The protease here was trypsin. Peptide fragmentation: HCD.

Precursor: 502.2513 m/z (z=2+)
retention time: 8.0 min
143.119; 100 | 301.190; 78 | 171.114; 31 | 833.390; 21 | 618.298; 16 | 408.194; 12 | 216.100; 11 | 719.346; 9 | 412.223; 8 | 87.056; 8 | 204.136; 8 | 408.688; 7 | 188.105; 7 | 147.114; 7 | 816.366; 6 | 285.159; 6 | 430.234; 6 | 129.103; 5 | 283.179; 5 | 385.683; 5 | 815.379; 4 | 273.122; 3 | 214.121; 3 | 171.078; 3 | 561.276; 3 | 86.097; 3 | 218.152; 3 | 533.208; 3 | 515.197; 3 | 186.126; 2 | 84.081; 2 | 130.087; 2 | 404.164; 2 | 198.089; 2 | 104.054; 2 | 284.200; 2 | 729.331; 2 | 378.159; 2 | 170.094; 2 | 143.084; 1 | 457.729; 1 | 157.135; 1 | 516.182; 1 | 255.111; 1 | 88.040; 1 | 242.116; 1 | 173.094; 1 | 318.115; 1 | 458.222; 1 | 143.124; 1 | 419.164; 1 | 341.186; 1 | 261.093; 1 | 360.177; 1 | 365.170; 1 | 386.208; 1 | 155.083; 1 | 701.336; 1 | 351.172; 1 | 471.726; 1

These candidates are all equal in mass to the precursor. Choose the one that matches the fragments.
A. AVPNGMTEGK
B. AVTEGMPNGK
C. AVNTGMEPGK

It's C: AVNTGMEPGK. Matched b and y ions: 4 for A, 5 for B and 12 for C.

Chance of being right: 0.99
Identified fragments: imm. K-17 at 84.08, imm. N at 87.06, imm. M at 104.05, y1-18 at 129.10, y1-17 at 130.09, a2 at 143.12, y1 at 147.11, internal PG at 155.08, b2 at 171.11, y2-18 at 186.13, internal NT-28 at 188.11, internal NT-18 at 198.09, y2 at 204.14, internal VN at 214.12, internal NT at 216.10, internal NTG-18 at 255.11, internal ME at 261.09, internal NTG at 273.12, y3-18 at 283.18, b3 at 285.16, y3 at 301.19, internal GME at 318.12, y7-18^2 at 351.17, y7^2 at 360.18, b4 at 386.21, internal NTGM at 404.16, y8-18^2 at 408.19, y8-17^2 at 408.69, y4-18 at 412.22, internal TGME at 419.16, y4 at 430.23, y9-18^2 at 457.73, y9-17^2 at 458.22, y5 at 561.28, y6 at 618.30, y7-18 at 701.34, y7 at 719.35, y8-18 at 815.38, y8-17 at 816.37, y8 at 833.39